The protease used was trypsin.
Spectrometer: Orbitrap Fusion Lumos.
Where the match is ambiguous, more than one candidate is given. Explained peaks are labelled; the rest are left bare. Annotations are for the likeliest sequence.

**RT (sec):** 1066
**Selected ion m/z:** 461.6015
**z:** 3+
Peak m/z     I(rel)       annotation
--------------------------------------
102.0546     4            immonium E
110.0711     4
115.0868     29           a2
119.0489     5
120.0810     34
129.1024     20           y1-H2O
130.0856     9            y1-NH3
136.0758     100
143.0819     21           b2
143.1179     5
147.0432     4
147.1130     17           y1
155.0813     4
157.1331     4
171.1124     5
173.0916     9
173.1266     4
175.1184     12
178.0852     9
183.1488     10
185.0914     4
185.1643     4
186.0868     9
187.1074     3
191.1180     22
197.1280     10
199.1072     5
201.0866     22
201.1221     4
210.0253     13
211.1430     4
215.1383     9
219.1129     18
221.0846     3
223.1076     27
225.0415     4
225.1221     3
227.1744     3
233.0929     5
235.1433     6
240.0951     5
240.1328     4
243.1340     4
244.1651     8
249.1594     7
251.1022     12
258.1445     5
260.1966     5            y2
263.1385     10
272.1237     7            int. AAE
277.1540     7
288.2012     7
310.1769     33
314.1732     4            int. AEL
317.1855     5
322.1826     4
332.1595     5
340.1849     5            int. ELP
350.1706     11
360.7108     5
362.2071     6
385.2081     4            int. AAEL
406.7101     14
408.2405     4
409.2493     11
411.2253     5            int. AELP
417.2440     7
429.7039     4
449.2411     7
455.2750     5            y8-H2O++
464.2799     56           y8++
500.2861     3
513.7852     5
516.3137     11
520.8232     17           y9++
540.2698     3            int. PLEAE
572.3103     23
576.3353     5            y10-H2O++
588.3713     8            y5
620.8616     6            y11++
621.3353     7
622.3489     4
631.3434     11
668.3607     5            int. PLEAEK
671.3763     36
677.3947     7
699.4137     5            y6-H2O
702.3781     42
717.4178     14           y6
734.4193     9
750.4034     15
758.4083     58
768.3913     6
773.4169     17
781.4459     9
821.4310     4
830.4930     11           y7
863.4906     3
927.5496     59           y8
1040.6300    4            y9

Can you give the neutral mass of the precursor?
M = (m/z − 1.00728) × 3 = 1381.783 Da.

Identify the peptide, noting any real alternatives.
AAAELPLEAEKIK - 99%

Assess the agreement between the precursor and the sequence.
The calculated m/z is 461.6012, so the error is +0.7 ppm.

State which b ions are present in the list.
b2.

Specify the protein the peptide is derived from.
IQ domain-containing protein N (IQCN, Q9H0B3), residues 595 to 607.